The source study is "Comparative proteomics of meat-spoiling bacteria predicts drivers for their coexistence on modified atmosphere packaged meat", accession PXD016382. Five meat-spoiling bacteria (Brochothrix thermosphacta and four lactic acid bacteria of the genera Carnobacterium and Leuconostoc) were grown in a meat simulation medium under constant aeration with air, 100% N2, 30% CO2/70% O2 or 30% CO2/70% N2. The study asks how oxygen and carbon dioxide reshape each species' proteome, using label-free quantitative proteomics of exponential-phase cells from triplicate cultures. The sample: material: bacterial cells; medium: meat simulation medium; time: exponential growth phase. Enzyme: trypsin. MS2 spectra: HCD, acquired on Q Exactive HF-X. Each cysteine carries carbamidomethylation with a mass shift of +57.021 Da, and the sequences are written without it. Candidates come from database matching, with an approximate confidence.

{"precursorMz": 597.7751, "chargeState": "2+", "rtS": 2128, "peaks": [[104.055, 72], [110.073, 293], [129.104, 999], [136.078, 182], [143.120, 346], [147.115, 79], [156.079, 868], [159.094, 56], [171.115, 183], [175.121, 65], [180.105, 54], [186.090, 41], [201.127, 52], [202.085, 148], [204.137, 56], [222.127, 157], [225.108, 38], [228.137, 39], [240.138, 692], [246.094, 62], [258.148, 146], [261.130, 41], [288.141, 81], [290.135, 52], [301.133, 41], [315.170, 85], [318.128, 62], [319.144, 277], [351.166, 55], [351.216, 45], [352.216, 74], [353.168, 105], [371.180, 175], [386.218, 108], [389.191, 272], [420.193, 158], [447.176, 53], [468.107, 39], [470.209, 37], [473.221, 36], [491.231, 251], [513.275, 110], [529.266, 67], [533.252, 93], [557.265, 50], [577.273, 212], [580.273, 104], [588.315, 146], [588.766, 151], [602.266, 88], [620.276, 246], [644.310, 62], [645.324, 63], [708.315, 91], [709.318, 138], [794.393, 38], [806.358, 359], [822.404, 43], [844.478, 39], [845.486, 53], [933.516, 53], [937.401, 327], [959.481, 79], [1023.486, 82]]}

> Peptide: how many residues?
It has 9 residues.

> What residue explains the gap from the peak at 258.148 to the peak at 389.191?
The difference is 131.043, which corresponds to methionine (M), residue mass 131.040.

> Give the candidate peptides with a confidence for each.
EKMWEATYH
Confidence: 99%

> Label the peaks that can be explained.
104.06 imm. M, 110.07 imm. H, 136.08 imm. Y, 156.08 y1, 159.09 imm. W, 240.14 b2-H2O, 258.15 b2, 288.14 b4(2+), 301.13 y2-H2O, 319.14 y2, 371.18 b3-H2O, 389.19 b3, 420.19 y3, 447.18 internal-MWE, 473.22 y4-H2O, 491.23 y4, 533.25 y8(2+), 557.27 b4-H2O, 588.77 precursor-H2O(2+), 602.27 y5-H2O, 620.28 y5, 806.36 y6, 937.40 y7